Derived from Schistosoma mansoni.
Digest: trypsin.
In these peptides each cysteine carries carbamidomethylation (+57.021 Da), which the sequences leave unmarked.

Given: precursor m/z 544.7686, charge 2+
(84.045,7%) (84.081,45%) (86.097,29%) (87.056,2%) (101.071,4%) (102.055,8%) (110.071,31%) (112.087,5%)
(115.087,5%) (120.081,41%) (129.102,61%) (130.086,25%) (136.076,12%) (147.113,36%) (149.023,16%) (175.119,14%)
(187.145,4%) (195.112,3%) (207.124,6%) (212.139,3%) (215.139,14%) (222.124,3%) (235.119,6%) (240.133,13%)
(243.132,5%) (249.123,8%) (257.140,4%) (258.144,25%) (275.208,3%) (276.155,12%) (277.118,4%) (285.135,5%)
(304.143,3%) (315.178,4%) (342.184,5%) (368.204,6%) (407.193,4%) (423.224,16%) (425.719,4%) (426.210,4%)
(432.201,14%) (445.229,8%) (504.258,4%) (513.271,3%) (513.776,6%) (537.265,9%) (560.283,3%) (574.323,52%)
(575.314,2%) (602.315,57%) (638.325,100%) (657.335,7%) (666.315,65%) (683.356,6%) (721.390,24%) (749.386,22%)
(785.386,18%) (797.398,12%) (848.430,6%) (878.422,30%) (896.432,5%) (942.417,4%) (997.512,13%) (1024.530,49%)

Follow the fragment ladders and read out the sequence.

The precursor is at m/z 544.7686, its charge is 2+, and its neutral mass is 1087.523 Da.

Beginning at water plus a proton (19.018), read the y ions from the C-terminus:
y1 147.113: +128.095 = K
y2 276.155: +129.042 = E
y3 423.224: +147.069 = F
y4 560.283: +137.059 = H
y5 657.335: +97.052 = P
y6 785.386: +128.051 = Q
Gap from the last y ion to MH+: 303.14 = possibly M(+15.99) + R (order not shown)

Reading from the N-terminal end, the b series starts at a proton (1.007):
b2 304.143: +303.136 = possibly M(+15.99) + R (order not shown)
b3 432.201: +128.058 = Q
b5 666.315: +234.114 = possibly A + Y, or F + S, or H + P (order not shown)
b7 942.417: +276.102 = possibly E + F (order not shown)
What is left from the last b ion to MH+ less water: 128.10 = K

Together the steps give [gap 303.136]QPHFEK, with each open stretch written as its mass.

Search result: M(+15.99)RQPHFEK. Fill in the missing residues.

303.136: M(+15.99)R, 303.137 by calculation
Calculated mass 1087.523 Da; observed 1087.523 Da.

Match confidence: 0.99
Peak annotations: {"84.045": "imm. E-H2O", "84.081": "imm. K-NH3", "101.071": "imm. Q", "102.055": "imm. E", "110.071": "imm. H", "112.087": "imm. R-NH3", "120.081": "imm. F", "129.102": "y1-H2O", "130.086": "y1-NH3", "147.113": "y1", "258.144": "y2-H2O", "276.155": "y2", "304.143": "b2", "368.204": "b3-CH4SO", "407.193": "b6++", "423.224": "y3", "432.201": "b3", "560.283": "y4", "602.315": "b5-CH4SO", "657.335": "y5", "666.315": "b5", "749.386": "b6-CH4SO", "785.386": "y6", "878.422": "b7-CH4SO", "942.417": "b7"}